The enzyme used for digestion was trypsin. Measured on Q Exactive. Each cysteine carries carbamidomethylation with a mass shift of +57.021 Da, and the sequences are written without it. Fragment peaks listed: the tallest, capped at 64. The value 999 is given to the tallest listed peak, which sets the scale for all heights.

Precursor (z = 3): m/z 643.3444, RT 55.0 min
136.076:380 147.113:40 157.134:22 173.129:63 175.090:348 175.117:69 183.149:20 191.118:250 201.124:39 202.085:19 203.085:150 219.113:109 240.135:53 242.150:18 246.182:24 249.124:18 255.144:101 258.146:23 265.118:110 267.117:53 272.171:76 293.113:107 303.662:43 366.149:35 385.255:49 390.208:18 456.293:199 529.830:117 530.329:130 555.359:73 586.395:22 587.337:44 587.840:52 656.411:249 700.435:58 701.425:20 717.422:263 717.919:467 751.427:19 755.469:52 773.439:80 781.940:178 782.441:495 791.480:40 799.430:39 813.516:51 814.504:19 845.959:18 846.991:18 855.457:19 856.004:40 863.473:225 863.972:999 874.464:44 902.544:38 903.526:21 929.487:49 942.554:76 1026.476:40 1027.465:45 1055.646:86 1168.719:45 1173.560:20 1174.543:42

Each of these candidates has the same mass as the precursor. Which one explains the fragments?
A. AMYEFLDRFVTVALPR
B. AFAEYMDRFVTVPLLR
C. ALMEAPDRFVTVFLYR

Candidate A. Matching b and y ions: 17 for A, 3 for B and 1 for C.

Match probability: 99%
Marked peaks: {"imm(Y)": 136.076, "internal VT-CO": 173.129, "a2": 175.090, "y1": 175.117, "internal VT": 201.124, "b2": 203.085, "y2-NH3": 255.144, "internal YE-CO": 265.118, "y2": 272.171, "internal YE": 293.113, "b3": 366.149, "y3": 385.255, "y4": 456.293, "y9^2+": 529.830, "y9^2+ 13C": 530.329, "y5": 555.359, "y10^2+": 587.337, "y10^2+ 13C": 587.840, "y6": 656.411, "y12^2+": 717.422, "y7": 755.469, "y13-NH3^2+": 773.439, "y13^2+": 781.940, "y14^2+": 863.473, "y8": 902.544, "b8": 1026.476, "b9": 1173.560}
Likely also present: AFEGVEKLIELNLQVVK [z=3] - y1 147.113, b2 219.113, y2 246.182, y5 586.395, y6 700.435, y7 813.516, b8 874.464, y9 1055.646